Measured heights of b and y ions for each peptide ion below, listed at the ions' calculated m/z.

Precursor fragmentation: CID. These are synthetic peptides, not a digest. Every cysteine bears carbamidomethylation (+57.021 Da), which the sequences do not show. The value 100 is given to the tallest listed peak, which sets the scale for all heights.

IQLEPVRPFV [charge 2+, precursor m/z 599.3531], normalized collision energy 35
  242.150,"40" <b2>
  355.234,"22" <b3>
  357.719,"6" <y6++>
  362.207,"12" <y3>
  418.753,"2" <b7++>
  467.279,"8" <b8++>
  478.782,"1" <y8++>
  484.277,"51" <b4>
  518.309,"17" <y4>
  540.814,"76" <b9++>
  542.811,"23" <y9++>
  581.329,"63" <b5>
  617.377,"3" <y5>
  680.398,"8" <b6>
  714.430,"95" <y6>
  836.499,"20" <b7>
  843.472,"35" <y7>
  933.552,"1" <b8>
  956.556,"100" <y8>
  1080.620,"3" <b9>
  1084.615,"1" <y9>

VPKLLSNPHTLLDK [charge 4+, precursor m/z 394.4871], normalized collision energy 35
  262.140,"2" <y2>
  375.224,"1" <y3>
  412.237,"4" <y7++>
  460.273,"6" <y12+++>
  469.259,"1" <y8++>
  476.945,"2" <b13+++>
  492.624,"100" <y13+++>
  512.775,"4" <y9++>
  625.859,"4" <y11++>

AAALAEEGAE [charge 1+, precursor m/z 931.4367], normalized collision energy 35
  327.203,"1" <b4>
  398.240,"2" <b5>
  405.162,"1" <y4>
  527.282,"8" <b6>
  534.204,"4" <y5>
  605.241,"5" <y6>
  656.325,"19" <b7>
  713.346,"26" <b8>
  718.325,"5" <y7>
  784.384,"100" <b9>
  789.362,"5" <y8>
  860.400,"1" <y9>

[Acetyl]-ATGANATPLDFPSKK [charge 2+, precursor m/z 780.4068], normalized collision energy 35
  272.124,"7" <b3>
  343.161,"12" <b4>
  362.240,"2" <y3>
  457.204,"4" <b5>
  459.293,"17" <y4>
  466.266,"1" <y8++>
  516.790,"3" <y9++>
  528.241,"36" <b6>
  606.361,"54" <y5>
  609.330,"7" <y11++>
  629.289,"22" <b7>
  644.848,"3" <y12++>
  673.359,"13" <y13++>
  707.354,"3" <b14++>
  721.388,"8" <y6>
  723.883,"35" <y14++>
  726.342,"4" <b8>
  834.472,"3" <y7>
  931.525,"100" <y8>
  1032.572,"42" <y9>
  1101.521,"3" <b11>
  1103.609,"19" <y10>
  1217.652,"15" <y11>
  1288.690,"2" <y12>
  1345.711,"2" <y13>

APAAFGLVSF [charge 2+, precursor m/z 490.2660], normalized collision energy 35
  166.086,"34" <y1>
  240.134,"2" <b3>
  253.118,"83" <y2>
  311.171,"12" <b4>
  352.187,"23" <y3>
  458.240,"22" <b5>
  465.271,"1" <y4>
  515.261,"1" <b6>
  522.292,"18" <y5>
  628.345,"28" <b7>
  669.361,"16" <y6>
  727.414,"100" <b8>
  740.398,"1" <y7>
  814.446,"59" <b9>

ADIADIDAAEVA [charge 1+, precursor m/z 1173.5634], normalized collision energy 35
  486.219,"2" <b5>
  599.304,"4" <b6>
  714.330,"4" <b7>
  785.368,"14" <b8>
  856.405,"23" <b9>
  985.447,"41" <b10>
  987.499,"2" <y10>
  1084.516,"100" <b11>

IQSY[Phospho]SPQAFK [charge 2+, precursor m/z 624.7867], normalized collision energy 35
  242.150,"18" <b2>
  294.181,"4" <y2>
  329.182,"3" <b3>
  365.218,"5" <y3>
  504.215,"1" <y8++>
  568.245,"12" <y9++>
  572.212,"3" <b4>
  590.330,"6" <y5>
  659.244,"1" <b5>
  677.362,"8" <y6>
  884.355,"3" <b7>
  920.391,"11" <y7>
  955.392,"3" <b8>
  1007.423,"100" <y8>
  1102.460,"3" <b9>

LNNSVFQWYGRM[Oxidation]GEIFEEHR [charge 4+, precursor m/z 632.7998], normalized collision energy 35
  228.134,"6" <b2>
  312.178,"2" <y2>
  342.177,"2" <b3>
  359.169,"3" <y5++>
  415.711,"2" <y6++>
  429.209,"2" <b4>
  441.220,"3" <y3>
  459.551,"2" <y11+++>
  513.905,"4" <y12+++>
  528.278,"3" <b5>
  570.263,"6" <y4>
  575.932,"10" <y13+++>
  582.261,"6" <y9++>
  618.618,"9" <y14+++>
  660.312,"2" <y10++>
  667.641,"16" <y15+++>
  688.822,"8" <y11++>
  700.663,"6" <y16+++>
  717.331,"7" <y5>
  729.674,"7" <y17+++>
  756.856,"3" <b12++>
  767.688,"100" <y18+++>
  770.354,"8" <y12++>
  785.367,"2" <b13++>
  803.405,"2" <b7>
  805.703,"8" <y19+++>
  830.416,"3" <y6>
  849.888,"7" <b14++>
  863.394,"13" <y13++>
  906.430,"4" <b15++>
  927.423,"3" <y14++>
  1000.957,"7" <y15++>
  1050.491,"1" <y16++>

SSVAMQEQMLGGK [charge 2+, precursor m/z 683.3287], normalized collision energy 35
  261.156,"47" <y3>
  274.140,"26" <b3>
  317.173,"9" <y6++>
  345.177,"24" <b4>
  374.240,"38" <y4>
  381.694,"3" <y7++>
  476.217,"32" <b5>
  505.280,"38" <y5>
  511.244,"21" <y9++>
  546.762,"24" <y10++>
  596.297,"68" <y11++>
  604.276,"47" <b6>
  633.339,"50" <y6>
  639.813,"24" <y12++>
  733.319,"26" <b7>
  762.381,"74" <y7>
  861.377,"21" <b8>
  890.440,"100" <y8>
  992.418,"18" <b9>
  1021.481,"100" <y9>
  1092.518,"79" <y10>
  1105.502,"65" <b10>
  1162.523,"18" <b11>
  1191.586,"18" <y11>
  1219.545,"32" <b12>

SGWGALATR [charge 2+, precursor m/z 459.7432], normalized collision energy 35
  145.061,"1" <b2>
  175.119,"8" <y1>
  276.167,"26" <y2>
  331.140,"38" <b3>
  347.204,"35" <y3>
  388.162,"100" <b4>
  416.227,"20" <y8++>
  531.325,"23" <y5>
  572.283,"18" <b6>
  588.346,"96" <y6>
  643.320,"15" <b7>
  744.367,"4" <b8>
  774.426,"6" <y7>

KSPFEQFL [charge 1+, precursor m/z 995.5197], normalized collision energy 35
  407.229,"3" <y3>
  460.255,"2" <b4>
  536.271,"2" <y4>
  589.298,"20" <b5>
  683.340,"4" <y5>
  717.357,"13" <b6>
  780.393,"100" <y6>
  864.425,"50" <b7>
  867.425,"32" <y7>

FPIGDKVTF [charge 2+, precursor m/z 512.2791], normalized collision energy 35
  166.086,"8" <y1>
  245.128,"16" <b2>
  267.134,"12" <y2>
  329.682,"1" <b6++>
  358.213,"9" <b3>
  390.219,"8" <y7++>
  429.740,"14" <b8++>
  438.745,"100" <y8++>
  494.297,"8" <y4>
  530.261,"3" <b5>
  609.324,"5" <y5>
  658.356,"4" <b6>
  666.346,"45" <y6>
  757.424,"13" <b7>
  779.430,"42" <y7>
  858.472,"14" <b8>
  876.483,"6" <y8>